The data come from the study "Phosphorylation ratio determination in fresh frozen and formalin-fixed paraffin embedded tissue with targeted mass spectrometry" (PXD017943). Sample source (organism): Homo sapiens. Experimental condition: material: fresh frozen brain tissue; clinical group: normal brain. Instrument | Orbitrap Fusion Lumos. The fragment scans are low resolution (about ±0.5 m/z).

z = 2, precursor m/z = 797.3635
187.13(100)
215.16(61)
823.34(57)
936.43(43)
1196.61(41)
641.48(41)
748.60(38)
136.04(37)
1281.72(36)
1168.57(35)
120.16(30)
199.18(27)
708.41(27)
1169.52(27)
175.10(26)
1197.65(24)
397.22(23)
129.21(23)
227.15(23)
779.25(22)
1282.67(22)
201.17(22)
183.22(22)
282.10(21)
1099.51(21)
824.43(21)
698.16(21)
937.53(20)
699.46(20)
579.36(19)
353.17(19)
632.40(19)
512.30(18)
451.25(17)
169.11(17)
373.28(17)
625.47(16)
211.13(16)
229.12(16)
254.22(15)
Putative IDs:
1. TIIS(ph)YIDEQFER [99%]
Modifications: phosphorylation on S4
Elemental formula: C68H105N16O26P
Error: +0.1 ppm
Matched intensity: 63%
Backbone bonds with an ion: 8 of 11
Taxon: Homo sapiens
Observed mass: 1592.712 Da
Order not fixed by the main ion series: T1-I2, I3-S4, F10-E11
What each peak is: 175.10 y(1), 451.25 y(3), 579.36 y(4), 708.41 y(5), 823.34 y(6), 936.43 y(7), 1099.51 y(8), 215.16 b(2), 1168.57 y(9)-H3PO4, 1281.72 y(10)-H3PO4, 641.48 y(10)-H3PO4++, 397.22 b(4)-H3PO4, 187.13 a(2), 748.60 precursor-H3PO4++, 120.16 Imm-F, 136.04 Imm-Y, 824.43 y(6) isotope, 937.53 y(7) isotope, 1169.52 y(9)-H3PO4 isotope, 1282.67 y(10)-H3PO4 isotope